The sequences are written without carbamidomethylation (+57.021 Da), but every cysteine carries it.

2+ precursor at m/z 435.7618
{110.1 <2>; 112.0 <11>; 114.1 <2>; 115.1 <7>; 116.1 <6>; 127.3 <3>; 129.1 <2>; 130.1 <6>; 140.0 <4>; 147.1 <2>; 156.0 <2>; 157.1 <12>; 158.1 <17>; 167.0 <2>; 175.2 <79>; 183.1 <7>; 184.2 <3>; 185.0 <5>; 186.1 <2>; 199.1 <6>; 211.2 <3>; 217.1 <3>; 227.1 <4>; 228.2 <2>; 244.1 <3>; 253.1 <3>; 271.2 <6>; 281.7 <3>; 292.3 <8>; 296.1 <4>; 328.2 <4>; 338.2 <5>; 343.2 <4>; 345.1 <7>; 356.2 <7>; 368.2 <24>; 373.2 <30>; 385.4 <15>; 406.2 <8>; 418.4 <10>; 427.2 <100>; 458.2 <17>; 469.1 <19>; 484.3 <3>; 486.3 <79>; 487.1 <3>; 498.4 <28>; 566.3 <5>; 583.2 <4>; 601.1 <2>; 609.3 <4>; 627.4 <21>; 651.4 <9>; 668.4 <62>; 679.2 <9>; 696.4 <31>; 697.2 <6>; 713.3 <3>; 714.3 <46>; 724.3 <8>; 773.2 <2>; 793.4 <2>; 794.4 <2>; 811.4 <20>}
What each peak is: {"prec-H2O^2+": 427.2, "b4": 486.3, "y1": 175.2, "a6": 668.4, "y6": 714.3, "b6": 696.4, "b3": 373.2, "y4": 498.4, "y3-NH3": 368.2, "y5": 627.4, "y1-NH3": 158.1, "y3": 385.4, "y1-H2O": 157.1, "b3-NH3": 356.2, "a3": 345.1, "b6 isotope": 697.2, "y2-NH3": 271.2, "b5-NH3": 566.3, "b2-NH3": 227.1, "b2": 244.1, "b4 isotope": 487.1, "a1": 129.1}
Assignment: RSELPLR
P(correct): 50%
Other contenders: RSELPIR - 50%

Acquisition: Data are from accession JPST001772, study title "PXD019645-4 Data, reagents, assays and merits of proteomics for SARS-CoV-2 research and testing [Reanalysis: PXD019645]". Proteins were subjected to digestion with trypsin. Acquisition was done on Orbitrap Fusion Lumos. Fragment m/z values are accurate only to about 0.5.